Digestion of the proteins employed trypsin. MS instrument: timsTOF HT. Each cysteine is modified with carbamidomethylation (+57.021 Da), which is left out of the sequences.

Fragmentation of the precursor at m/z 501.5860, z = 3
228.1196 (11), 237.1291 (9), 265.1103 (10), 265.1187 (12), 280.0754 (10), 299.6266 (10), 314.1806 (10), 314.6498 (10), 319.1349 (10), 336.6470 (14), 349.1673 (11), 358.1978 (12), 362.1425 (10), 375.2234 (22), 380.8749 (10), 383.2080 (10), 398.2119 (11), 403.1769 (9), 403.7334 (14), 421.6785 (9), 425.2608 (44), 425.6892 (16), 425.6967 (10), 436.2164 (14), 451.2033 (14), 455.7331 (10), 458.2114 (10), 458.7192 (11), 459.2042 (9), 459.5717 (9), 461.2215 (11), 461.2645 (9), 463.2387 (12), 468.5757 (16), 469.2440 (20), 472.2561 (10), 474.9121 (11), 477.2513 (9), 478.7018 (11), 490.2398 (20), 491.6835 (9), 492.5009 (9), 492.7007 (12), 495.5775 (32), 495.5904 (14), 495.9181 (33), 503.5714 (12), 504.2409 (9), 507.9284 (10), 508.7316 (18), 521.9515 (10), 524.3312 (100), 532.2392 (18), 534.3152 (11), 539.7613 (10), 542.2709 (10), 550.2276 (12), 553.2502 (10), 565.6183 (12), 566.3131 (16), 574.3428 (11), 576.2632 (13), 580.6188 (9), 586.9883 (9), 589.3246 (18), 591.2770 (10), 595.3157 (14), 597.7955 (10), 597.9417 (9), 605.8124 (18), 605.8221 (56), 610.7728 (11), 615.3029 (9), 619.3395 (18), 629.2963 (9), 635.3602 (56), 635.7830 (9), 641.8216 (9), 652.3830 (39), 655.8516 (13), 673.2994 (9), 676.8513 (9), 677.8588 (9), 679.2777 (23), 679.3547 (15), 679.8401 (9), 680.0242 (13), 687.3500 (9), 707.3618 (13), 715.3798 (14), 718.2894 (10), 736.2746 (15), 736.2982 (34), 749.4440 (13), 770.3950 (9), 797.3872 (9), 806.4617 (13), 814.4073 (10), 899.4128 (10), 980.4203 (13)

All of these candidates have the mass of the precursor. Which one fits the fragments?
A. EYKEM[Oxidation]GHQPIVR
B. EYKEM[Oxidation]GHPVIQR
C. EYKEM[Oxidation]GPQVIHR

C, i.e. EYKEM[Oxidation]GPQVIHR. Ion types: b and y; matched: 7 for A, 7 for B and 10 for C.

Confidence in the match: 99%
Peak annotations: a2 at 265.1187 | y6^2 at 375.2234 | y7^2 at 403.7334 | y3 at 425.2608 | y8^2 at 477.2513 | precursor-H2O^3 at 495.5775 | y4 at 524.3312 | b4-H2O at 532.2392 | y10^2 at 605.8221 | y5-NH3 at 635.3602 | y5 at 652.3830 | b5-H2O at 679.2777 | y11^2 at 687.3500 | b6-H2O at 736.2982 | y6 at 749.4440 | y7 at 806.4617